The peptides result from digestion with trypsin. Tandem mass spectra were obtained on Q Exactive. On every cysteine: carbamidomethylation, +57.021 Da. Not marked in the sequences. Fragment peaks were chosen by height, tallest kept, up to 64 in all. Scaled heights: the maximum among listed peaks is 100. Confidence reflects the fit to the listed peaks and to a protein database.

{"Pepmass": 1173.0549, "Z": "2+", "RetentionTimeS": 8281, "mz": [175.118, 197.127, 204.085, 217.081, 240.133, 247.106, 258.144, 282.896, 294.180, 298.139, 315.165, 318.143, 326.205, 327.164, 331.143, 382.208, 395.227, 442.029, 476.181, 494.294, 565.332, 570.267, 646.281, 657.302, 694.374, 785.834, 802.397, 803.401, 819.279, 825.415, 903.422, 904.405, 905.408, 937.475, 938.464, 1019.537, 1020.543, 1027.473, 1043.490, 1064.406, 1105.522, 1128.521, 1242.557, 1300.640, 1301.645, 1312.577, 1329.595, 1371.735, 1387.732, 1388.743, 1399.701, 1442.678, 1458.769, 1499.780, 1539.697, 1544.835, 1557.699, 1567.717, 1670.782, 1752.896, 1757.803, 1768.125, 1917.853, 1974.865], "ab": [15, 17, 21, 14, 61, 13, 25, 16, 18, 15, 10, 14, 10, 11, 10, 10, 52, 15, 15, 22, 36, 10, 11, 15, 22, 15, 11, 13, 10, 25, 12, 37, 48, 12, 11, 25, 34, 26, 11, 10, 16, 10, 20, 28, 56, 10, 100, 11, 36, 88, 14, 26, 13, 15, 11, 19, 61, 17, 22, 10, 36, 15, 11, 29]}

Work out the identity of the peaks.
b3-H2O 240.133
b3 258.144
y2 294.180
ISN internal 315.165
LGC internal 331.143
y3 395.227
CSID internal 476.181
y4 494.294
y5 565.332
b6-H2O 570.267
b7-H2O 657.302
y6 694.374
y7 825.415
b9 903.422
y9 1027.473
y10 1128.521
y11 1242.557
y12-NH3 1312.577
y12 1329.595
y13 1442.678
y14-H2O 1539.697
y14 1557.699
y15 1670.782
y16 1757.803
y17 1917.853
y18 1974.865

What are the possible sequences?
  GSLLGCSIDISNTSDMEAVTFK (99%)

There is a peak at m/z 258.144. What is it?
Identity of m/z 258.144: b3 - the first 3 residues (GSL), charge 1+.

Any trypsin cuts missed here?
None present.

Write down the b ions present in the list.
b3 and b9.

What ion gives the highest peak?
It is y12 at m/z 1329.595: the last 12 residues (SNTSDMEAVTFK), charge 1+.